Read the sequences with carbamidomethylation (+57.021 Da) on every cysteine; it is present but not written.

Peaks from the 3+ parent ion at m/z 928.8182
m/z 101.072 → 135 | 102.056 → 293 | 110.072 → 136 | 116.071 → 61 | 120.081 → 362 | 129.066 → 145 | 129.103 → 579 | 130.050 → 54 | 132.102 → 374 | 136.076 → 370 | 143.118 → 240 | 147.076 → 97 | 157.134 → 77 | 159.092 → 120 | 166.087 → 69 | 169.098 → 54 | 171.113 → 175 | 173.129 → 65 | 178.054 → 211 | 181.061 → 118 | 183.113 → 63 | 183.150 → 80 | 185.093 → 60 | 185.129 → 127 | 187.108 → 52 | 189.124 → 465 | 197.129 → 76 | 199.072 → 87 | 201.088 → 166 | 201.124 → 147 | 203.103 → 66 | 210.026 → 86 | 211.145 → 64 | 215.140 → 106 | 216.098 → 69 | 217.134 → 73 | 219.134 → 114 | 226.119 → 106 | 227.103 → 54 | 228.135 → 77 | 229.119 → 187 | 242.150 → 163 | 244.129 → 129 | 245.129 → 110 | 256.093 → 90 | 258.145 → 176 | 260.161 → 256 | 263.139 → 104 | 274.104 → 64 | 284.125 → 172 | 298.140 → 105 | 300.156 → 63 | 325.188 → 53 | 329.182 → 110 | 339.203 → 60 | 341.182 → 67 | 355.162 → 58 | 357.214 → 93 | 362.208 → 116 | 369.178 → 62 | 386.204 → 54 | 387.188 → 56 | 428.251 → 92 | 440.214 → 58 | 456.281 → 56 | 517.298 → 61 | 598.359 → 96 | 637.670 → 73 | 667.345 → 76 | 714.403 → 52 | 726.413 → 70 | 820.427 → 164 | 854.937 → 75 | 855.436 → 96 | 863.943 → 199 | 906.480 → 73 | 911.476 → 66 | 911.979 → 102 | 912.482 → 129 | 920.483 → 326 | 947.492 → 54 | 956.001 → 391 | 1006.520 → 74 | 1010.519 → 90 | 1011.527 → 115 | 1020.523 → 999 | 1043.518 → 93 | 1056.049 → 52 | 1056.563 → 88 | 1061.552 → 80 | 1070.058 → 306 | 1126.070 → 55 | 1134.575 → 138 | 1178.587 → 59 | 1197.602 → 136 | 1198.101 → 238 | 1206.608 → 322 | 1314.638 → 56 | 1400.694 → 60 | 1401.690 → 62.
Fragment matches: 132.102 -> y1, 189.124 -> y2, 260.161 -> y3, 517.298 -> y6, 244.129 -> b2, 357.214 -> b3, 428.251 -> b4, 598.359 -> b6, 726.413 -> b7, 912.482 -> b9, 820.427 -> b15++, 863.943 -> b16++, 920.483 -> b17++, 956.001 -> b18++, 1020.523 -> b19++, 1070.058 -> b20++, 1134.575 -> b21++, 1206.608 -> b23++, 171.113 -> y2-H2O, 242.150 -> y3-H2O, 226.119 -> b2-H2O, 227.103 -> b2-NH3, 339.203 -> b3-H2O, 854.937 -> b16-H2O++, 855.436 -> b16-NH3++, 911.476 -> b17-H2O++, 947.492 -> b18-NH3++, 1011.527 -> b19-H2O++, 1061.552 -> b20-NH3++, 1126.070 -> b21-NH3++, 1197.602 -> b23-H2O++, 1198.101 -> b23-NH3++, 129.066 -> internal-AG, 157.134 -> internal-LA-CO, 173.129 -> internal-SL-CO, 183.113 -> internal-SL-H2O, 185.129 -> internal-LA, 201.088 -> internal-AE, 201.124 -> internal-SL, 228.135 -> internal-LN, 229.119 -> internal-DL, 256.093 -> internal-ESG-H2O, 258.145 -> internal-SGL, 274.104 -> internal-ESG, 300.156 -> internal-DLA, 329.182 -> internal-SGLA, 387.188 -> internal-ESGL, 101.072 -> imm Q, 102.056 -> imm E, 911.979 -> b17-H2O++ M+1
Top hit: KDLAGLQADLNSRQESLAEVESGLAGL
Probability: 99%
Modified residues: none; Monoisotopic mass: 2783.4301 Da; Intensity explained: 61%; Backbone bonds with an ion: 17 of 26; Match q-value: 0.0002; Neutral mass: 2783.433 Da

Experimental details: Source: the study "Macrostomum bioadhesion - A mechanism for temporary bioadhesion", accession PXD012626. The biological source of the sample is Macrostomum lignano. The sample: strain: DV1; material: tail tissue; extract: deglycosylated. Proteins were proteolysed with Lys-N. For these measurements the instrument was Q Exactive and fragmentation was done by HCD.